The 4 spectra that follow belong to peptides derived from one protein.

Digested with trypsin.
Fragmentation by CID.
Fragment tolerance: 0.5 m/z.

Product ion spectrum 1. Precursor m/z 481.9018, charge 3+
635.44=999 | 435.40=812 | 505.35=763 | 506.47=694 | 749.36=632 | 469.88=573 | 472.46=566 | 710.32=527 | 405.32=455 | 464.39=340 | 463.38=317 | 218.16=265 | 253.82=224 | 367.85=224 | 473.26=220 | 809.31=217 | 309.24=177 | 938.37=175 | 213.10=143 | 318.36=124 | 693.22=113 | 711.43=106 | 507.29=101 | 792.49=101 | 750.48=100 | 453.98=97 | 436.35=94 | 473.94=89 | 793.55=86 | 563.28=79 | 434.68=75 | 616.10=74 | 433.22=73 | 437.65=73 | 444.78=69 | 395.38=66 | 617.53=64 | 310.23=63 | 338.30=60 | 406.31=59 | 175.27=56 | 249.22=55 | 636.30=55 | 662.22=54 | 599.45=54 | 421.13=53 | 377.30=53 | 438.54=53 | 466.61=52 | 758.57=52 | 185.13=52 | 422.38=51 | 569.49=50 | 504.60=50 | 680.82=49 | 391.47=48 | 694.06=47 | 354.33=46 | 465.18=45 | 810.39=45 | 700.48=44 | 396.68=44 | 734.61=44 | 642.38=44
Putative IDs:
  VNEYGFVEAPYR, probability 99%
Peak labels: y1+ 175.27, y3++ 218.16, y4++ or b4++ 253.82, y5++ 318.36, y2+ 338.30, y6++ 367.85, b7++ 405.32, y3+ 435.40, y3+ isotope 436.35, y8++ or b8++ 469.88, b9++ 505.35, b5+ 563.28, y10++ 616.10, y5+ or b11++ 635.44, b6+ 710.32, b6+ isotope 711.43, y6+ 734.61, b7+ 809.31, b7+ isotope 810.39, b8+ or y8+ 938.37

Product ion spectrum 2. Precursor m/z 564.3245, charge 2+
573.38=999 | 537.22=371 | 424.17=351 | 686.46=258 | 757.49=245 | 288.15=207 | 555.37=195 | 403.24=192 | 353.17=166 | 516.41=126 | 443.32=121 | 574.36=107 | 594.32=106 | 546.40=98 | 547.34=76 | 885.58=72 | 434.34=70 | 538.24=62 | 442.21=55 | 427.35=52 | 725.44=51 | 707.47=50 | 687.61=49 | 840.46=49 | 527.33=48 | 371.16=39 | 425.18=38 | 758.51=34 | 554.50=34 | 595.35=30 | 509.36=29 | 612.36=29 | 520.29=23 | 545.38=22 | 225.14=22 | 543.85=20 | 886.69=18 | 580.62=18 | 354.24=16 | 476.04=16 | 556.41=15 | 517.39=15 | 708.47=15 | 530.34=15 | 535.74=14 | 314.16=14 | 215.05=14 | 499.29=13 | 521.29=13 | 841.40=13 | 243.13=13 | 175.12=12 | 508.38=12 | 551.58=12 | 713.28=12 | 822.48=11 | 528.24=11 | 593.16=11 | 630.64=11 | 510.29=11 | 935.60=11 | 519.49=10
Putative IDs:
  ELQALGLDIR, probability 99%
Peak labels: b2-H2O+ 225.14, y2+ 288.15, b3-H2O+ 353.17, b3+ 371.16, y3+ 403.24, b4-H2O+ 424.17, y8-H2O++ 434.34, b4+ 442.21, y8++ 443.32, y4+ 516.41, y4+ isotope 517.39, a5+ 527.33, b5-H2O+ 537.22, y5+ 573.38, y5+ isotope 574.36, b6-H2O+ 594.32, b6+ 612.36, y6+ 686.46, y6+ isotope 687.61, b7-H2O+ 707.47, b7+ 725.44, y7+ 757.49, y7+ isotope 758.51, b8+ 840.46, b8+ isotope 841.40, y8+ 885.58, y8+ isotope 886.69

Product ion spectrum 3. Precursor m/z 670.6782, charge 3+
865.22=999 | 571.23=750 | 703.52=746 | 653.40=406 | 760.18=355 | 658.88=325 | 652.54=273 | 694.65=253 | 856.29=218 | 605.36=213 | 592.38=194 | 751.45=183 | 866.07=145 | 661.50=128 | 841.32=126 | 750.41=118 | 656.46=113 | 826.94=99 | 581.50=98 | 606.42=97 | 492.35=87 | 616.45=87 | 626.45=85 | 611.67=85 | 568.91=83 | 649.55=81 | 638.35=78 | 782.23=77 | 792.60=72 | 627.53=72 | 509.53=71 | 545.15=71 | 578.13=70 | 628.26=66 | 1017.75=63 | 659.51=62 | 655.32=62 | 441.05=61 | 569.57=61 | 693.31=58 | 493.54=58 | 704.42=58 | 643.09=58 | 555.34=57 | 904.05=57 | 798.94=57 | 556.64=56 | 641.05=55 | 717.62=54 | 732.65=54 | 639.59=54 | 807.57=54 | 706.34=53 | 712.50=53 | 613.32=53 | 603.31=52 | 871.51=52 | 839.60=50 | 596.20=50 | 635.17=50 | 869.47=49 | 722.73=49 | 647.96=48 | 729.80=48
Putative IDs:
  (-17.03)-QAVPLLTTDAPAVGTGMEQK, probability 99%
Peak labels: b5+ 492.35, b12++ 581.50, y5+ 592.38, b6+ 605.36, b6+ isotope 606.42, y6+ 693.31, y14++ 703.52, b7+ 706.34, y7+ 750.41, y15++ 760.18, y17++ 865.22

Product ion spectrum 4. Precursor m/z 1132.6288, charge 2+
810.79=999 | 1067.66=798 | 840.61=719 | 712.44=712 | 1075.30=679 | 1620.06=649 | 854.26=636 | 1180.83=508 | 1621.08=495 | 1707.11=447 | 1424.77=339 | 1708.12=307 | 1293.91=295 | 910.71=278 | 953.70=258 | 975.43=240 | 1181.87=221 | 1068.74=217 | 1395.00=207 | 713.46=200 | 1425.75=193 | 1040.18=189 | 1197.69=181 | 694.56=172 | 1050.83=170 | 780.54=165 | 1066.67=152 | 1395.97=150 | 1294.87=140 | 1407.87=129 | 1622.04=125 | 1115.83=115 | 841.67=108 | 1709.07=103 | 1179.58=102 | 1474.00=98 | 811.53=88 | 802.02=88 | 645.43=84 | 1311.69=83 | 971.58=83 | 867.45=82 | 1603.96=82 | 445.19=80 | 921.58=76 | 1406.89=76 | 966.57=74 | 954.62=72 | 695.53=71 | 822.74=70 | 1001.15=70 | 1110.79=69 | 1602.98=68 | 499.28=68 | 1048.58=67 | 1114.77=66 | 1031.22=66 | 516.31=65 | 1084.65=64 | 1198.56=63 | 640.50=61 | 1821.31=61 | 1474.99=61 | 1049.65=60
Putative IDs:
  DAEEISPQTLINIKPVQAAVK, probability 99%
Peak labels: b4+ 445.19, y5-NH3+ 499.28, y5+ 516.31, b6+ 645.43, y7-H2O+ 694.56, y7+ 712.44, y7+ isotope 713.46, y15++ 810.79, y8-H2O+ 822.74, y8+ 840.61, y8+ isotope 841.67, y16++ 854.26, y17++ 910.71, y9+ 953.70, b9+ 971.58, y18++ 975.43, b19-H2O++ 1001.15, y10+ 1067.66, y10+ isotope 1068.74, y20++ 1075.30, b10+ 1084.65, b11-H2O+ 1179.58, y11+ 1180.83, y11+ isotope 1181.87, b11+ 1197.69, b11+ isotope 1198.56, y12+ 1293.91, y12+ isotope 1294.87, b12+ 1311.69, y13+ 1395.00, y13+ isotope 1395.97, b13-H2O+ 1406.89, b13-NH3+ 1407.87, b13+ 1424.77, b13+ isotope 1425.75, y15-NH3+ 1602.98, y15-NH3+ isotope 1603.96, y15+ 1620.06, y15+ isotope 1621.08, y16+ 1707.11, y16+ isotope 1708.12

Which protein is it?
DNA-directed RNA polymerase subunit beta (rpoB, A0A1M5ZRY5, Butyrivibrio fibrisolvens).

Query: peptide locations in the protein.
DAEEISPQTLINIKPVQAAVK (466-486), VNEYGFVEAPYR (564-575), QAVPLLTTDAPAVGTGMEQK (676-695), ELQALGLDIR (1196-1205).

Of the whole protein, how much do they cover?
63/1289 residues (5%).